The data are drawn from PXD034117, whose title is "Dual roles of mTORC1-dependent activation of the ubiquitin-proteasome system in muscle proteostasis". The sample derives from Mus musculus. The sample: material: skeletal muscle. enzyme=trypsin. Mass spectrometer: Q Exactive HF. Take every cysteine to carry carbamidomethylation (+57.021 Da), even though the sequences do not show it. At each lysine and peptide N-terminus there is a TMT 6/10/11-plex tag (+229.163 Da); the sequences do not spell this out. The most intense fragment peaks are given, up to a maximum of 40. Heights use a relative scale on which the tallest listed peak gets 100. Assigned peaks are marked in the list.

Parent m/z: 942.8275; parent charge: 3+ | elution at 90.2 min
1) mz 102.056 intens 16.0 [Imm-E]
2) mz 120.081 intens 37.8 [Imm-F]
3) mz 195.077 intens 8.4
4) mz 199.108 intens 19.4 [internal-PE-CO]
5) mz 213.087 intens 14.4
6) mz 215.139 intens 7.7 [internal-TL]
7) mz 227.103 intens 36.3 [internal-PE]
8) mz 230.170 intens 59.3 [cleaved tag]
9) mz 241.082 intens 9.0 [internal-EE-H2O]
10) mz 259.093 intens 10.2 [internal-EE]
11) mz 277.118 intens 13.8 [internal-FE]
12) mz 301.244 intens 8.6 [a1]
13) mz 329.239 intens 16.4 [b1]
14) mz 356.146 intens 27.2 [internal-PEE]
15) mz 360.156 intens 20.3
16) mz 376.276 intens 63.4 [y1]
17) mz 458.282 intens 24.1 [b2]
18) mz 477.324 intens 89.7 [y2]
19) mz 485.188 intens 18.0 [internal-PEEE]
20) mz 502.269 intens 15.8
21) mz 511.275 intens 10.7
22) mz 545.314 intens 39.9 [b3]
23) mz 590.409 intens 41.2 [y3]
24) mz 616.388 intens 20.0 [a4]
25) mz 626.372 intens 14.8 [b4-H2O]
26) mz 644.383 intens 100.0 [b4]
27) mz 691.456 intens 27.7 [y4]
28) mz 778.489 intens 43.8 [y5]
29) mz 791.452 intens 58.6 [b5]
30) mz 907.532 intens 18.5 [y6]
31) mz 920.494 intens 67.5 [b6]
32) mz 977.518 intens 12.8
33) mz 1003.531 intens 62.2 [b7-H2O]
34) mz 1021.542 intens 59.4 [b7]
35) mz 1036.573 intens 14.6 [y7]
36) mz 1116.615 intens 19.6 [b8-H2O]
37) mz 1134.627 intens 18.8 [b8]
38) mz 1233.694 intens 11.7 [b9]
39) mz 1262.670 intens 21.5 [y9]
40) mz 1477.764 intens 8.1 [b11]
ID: VESVFETLVEDSPEEESTLTK (very high, 99%)
Modified residues: only the fixed ones; Precursor error: +4.6 ppm; Matched intensity: 93%; Source protein: Hypoxia up-regulated protein 1 (Hyou1, Q9JKR6); Location: 556-576; Taxon: Mus musculus; Measured neutral mass: 2825.461 Da